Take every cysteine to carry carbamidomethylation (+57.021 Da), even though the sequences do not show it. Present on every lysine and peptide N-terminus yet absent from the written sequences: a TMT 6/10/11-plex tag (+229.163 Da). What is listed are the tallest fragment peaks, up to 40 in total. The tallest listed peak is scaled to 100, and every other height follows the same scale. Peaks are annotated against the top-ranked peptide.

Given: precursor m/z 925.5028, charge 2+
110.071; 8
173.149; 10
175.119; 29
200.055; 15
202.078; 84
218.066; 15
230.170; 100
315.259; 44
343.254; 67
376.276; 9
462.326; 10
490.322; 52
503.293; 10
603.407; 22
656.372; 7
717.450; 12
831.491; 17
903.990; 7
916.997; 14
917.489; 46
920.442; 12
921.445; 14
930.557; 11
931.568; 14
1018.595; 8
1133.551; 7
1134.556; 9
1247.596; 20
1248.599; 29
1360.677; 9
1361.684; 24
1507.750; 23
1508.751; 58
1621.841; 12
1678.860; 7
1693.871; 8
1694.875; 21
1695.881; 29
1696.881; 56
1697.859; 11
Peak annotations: {"175.119": "y1", "230.170": "whole tag", "315.259": "a1", "343.254": "b1", "462.326": "a2", "490.322": "b2", "503.293": "y4", "603.407": "b3", "717.450": "b4", "831.491": "b5", "920.442": "y8", "921.445": "y8 isotope", "930.557": "b6", "1133.551": "y10", "1134.556": "y10 isotope", "1247.596": "y11", "1248.599": "y11 isotope", "1360.677": "y12", "1507.750": "y13"}
Putative peptide: IFINNVSNSENTLR
Confidence in the match: very high, 99%
Alternatives: none in contention
Modified residues: only the fixed ones | Monoisotopic mass: 1848.9897 Da | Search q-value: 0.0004 | Precursor neutral mass: 1848.991 Da | Cleavage: one end was not made by the enzyme | Order not fixed by the main ion series: S7-E10, N11-L13

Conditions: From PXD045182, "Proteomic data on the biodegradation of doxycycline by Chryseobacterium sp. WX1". The sample was prepared from Chryseobacterium sp. P567. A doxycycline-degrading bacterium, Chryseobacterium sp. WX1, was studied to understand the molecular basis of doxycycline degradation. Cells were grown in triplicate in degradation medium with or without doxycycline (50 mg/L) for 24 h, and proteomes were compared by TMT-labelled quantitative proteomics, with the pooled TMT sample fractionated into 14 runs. Sample details: strain: WX1; material: cells; time: 24 h; medium: doxycycline degradation medium. Proteins were subjected to digestion with trypsin. For these measurements the instrument was Orbitrap Exploris 480 and fragmentation was done by HCD.